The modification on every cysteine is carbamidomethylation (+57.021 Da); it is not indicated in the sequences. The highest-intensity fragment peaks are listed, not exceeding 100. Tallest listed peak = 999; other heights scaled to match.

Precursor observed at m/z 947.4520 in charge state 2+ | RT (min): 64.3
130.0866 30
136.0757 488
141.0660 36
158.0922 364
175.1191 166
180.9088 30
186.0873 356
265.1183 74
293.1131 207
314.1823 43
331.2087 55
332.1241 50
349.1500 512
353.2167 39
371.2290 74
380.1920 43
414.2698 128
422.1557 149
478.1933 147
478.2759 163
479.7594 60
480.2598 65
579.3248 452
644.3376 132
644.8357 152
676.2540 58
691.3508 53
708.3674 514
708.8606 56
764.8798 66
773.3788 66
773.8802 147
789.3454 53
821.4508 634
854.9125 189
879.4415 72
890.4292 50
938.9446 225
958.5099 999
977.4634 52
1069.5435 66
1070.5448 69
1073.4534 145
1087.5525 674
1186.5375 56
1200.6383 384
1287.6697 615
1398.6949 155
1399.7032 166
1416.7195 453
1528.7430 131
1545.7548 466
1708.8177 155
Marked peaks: 175.12 (y1+), 331.21 (y2+), 478.28 (y3+), 579.32 (y4+), 708.37 (y5+), 821.45 (y6+), 958.51 (y7+), 479.76 (y7++), 1087.55 (y8+), 1200.64 (y9+), 1287.67 (y10+), 644.34 (y10++), 1416.72 (y11+), 708.86 (y11++), 1545.75 (y12+), 773.38 (y12++), 1708.82 (y13+), 854.91 (y13++), 890.43 (y14++), 186.09 (b2+), 349.15 (b3+), 478.19 (b4+), 1073.45 (b9+), 1186.54 (b10+), 314.18 (y2-NH3+), 1069.54 (y8-H2O+), 1398.69 (y11-H2O+), 332.12 (b3-NH3+), 676.25 (b6-H2O+), 789.35 (b7-H2O+), 158.09 (a2+), 938.94 (prec-NH3++), 265.12 (internal YE-CO), 293.11 (internal YE), 380.19 (internal LEH), 422.16 (internal YEE), 136.08 (immonium Y), 480.26 (y7++ M+1), 644.84 (y10++ M+1), 1070.54 (y8-H2O+ M+1), 1399.70 (y11-H2O+ M+1)
Sequences that fit:
* NAYEESLEHLETFK(fo)R [0.90]
PTMs: formylation on K14 | Formula: C83H124N22O29 | Explained intensity: 92% | Measured neutral mass: 1892.889 Da

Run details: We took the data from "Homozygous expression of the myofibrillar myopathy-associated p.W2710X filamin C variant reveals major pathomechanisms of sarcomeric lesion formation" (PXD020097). Sample: Mus musculus. Conditions of this sample: material: soleus muscle fiber sarcoplasm, laser-microdissected; extract: tryptic digest. Digest: trypsin. Measured on Q Exactive.